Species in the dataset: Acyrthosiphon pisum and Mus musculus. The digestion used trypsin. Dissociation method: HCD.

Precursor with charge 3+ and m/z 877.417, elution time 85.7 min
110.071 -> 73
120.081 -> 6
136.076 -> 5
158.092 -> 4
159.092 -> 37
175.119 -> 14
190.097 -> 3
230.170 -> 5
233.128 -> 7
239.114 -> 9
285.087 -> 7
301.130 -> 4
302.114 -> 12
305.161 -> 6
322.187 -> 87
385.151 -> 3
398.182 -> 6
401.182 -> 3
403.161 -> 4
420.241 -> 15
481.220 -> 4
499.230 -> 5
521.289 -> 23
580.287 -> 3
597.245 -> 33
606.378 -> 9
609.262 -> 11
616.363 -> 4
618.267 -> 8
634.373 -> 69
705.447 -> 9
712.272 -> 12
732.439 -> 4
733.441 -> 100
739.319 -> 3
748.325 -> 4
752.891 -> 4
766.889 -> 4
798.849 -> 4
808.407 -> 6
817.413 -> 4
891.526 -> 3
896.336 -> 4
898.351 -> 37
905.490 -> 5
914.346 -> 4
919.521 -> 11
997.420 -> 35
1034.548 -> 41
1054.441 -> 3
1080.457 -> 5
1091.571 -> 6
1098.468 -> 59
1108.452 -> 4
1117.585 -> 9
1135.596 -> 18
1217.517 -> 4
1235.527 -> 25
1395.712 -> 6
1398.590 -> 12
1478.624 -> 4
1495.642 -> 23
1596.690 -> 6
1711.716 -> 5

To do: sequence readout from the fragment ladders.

Precursor record: m/z 877.417 | charge 3+ | neutral mass 2629.229 Da.

The y ladder begins at 19.018 (water plus a proton) and is read from the C-terminus:
y1 175.119: +156.101 = R
y2 322.187: +147.068 = F
y4 597.245: +275.058 = perhaps C(+57.02) + D (order unknown)
y5 712.272: +115.027 = D
y6 898.351: +186.079 = W
y7 997.420: +99.069 = V
y8 1098.468: +101.048 = T
y9 1235.527: +137.059 = H
y10 1398.590: +163.063 = Y
y11 1495.642: +97.052 = P
y12 1596.690: +101.048 = T
y13 1711.716: +115.026 = D
End of the y ladder to MH+: 918.52 = a gap, not read here

The b series is read from the N-terminus and starts from a proton (1.007):
b1 420.241: +419.234 = D with the terminal +304.21
b2 521.289: +101.048 = T
b3 634.373: +113.084 = L/I
b4 733.441: +99.068 = V
b5 919.521: +186.080 = W
b6 1034.548: +115.027 = D
b7 1135.596: +101.048 = T
b9 1395.712: +260.116 = perhaps L/I + M(+15.99), or P + Y (order unknown)

What the steps support is [TMTpro]-DTLVWDTPYHTVWD<275.058>FR; they leave the rest open. L stands for leucine or isoleucine, which have the same mass.

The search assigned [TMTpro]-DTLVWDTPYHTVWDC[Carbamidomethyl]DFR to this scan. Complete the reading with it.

The gap of 275.058 is C[Carbamidomethyl]D, calculated 275.058.
Calculated mass 2629.223 Da; observed 2629.229 Da.

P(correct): 0.99
Explained peaks:
- immonium H, 110.071
- immonium F, 120.081
- immonium Y, 136.076
- y1-NH3, 158.092
- immonium W, 159.092
- y1, 175.119
- internal-HT, 239.114
- internal-YH, 301.130
- internal-WD, 302.114
- y2-NH3, 305.161
- y2, 322.187
- internal-WDT-H2O, 385.151
- internal-PYH, 398.182
- internal-VWD, 401.182
- internal-WDT, 403.161
- b1, 420.241
- internal-TPYH, 499.230
- b2, 521.289
- y4, 597.245
- a3, 606.378
- y9-H2O++, 609.262
- b3-H2O, 616.363
- y9++, 618.267
- b3, 634.373
- a4, 705.447
- y5, 712.272
- b4, 733.441
- y11-H2O++, 739.319
- y11++, 748.325
- b10++, 766.889
- y12++, 798.849
- b11-H2O++, 808.407
- b11++, 817.413
- a5, 891.526
- y6, 898.351
- b5, 919.521
- y7, 997.420
- b6, 1034.548
- y8-H2O, 1080.457
- y8, 1098.468
- b7-H2O, 1117.585
- b7, 1135.596
- y9-H2O, 1217.517
- y9, 1235.527
- b9, 1395.712
- y10, 1398.590
- y11-NH3, 1478.624
- y11, 1495.642
- y12, 1596.690
- y13, 1711.716